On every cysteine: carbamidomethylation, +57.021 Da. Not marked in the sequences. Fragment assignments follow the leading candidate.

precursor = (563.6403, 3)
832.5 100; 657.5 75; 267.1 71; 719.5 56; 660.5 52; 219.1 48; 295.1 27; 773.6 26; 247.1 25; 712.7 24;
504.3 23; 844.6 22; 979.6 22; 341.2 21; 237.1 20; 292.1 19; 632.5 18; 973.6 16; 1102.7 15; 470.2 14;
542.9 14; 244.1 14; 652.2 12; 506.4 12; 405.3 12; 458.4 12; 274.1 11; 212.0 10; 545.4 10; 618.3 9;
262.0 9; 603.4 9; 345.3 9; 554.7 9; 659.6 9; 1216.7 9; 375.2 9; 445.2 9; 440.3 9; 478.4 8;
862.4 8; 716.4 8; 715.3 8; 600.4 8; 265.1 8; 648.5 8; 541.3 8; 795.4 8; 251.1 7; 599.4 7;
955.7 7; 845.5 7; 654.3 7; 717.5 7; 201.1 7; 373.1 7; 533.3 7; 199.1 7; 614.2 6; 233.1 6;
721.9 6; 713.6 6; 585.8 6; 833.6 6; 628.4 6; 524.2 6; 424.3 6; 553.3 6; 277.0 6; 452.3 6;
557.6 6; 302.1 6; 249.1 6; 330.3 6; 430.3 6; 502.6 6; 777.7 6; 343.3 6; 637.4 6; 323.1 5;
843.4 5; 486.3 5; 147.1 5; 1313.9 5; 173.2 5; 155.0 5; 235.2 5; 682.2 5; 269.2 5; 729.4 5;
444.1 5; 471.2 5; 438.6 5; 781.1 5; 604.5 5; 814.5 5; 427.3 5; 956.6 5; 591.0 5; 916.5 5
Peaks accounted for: 155.0 = y1, 219.1 = a2, 237.1 = b4++, 247.1 = b2, 274.1 = y2-H2O, 292.1 = y2, 405.3 = y3, 478.4 = y9-H2O++, 486.3 = y4-H2O, 504.3 = y4, 506.4 = b9-H2O++, 542.9 = y10-H2O++, 603.4 = y5, 657.5 = y12++, 660.5 = y6, 716.4 = b6, 721.9 = y13++, 773.6 = y7, 795.4 = y14++, 844.6 = y8, 916.5 = b8, 973.6 = y9, 1102.7 = y10, 1216.7 = y11, 1313.9 = y12
First choice: VFEPNEEALGVVLHK[+8.0142] (firm, 99%)
PTMs: a heavy SILAC label on K15
Molecular formula: C71[13C]6H121N17[15N]2O23
Theoretical neutral mass: 1687.9025 Da
Precursor error: -2.0 ppm
Matched intensity: 36%
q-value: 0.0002
Protein match: Mitochondrial import inner membrane translocase subunit TIM44 (TIMM44, O43615)
Protein positions: 223-237
Taxon: Homo sapiens
Precursor neutral mass: 1687.899 Da

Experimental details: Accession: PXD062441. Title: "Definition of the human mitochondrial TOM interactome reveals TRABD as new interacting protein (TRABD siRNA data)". The sample was taken from Homo sapiens. Sample conditions: strain: HEK293 Flp-In T-REx; material: whole cell lysate; medium: SILAC DMEM high glucose with 10% dialyzed FBS; time: 72 h after siRNA transfection; silac mix: TRABD siRNA versus non-targeting siRNA. Enzyme: trypsin. Tandem mass spectra were obtained on Orbitrap Ascend by means of HCD fragmentation. The fragment scans are low resolution (about ±0.5 m/z).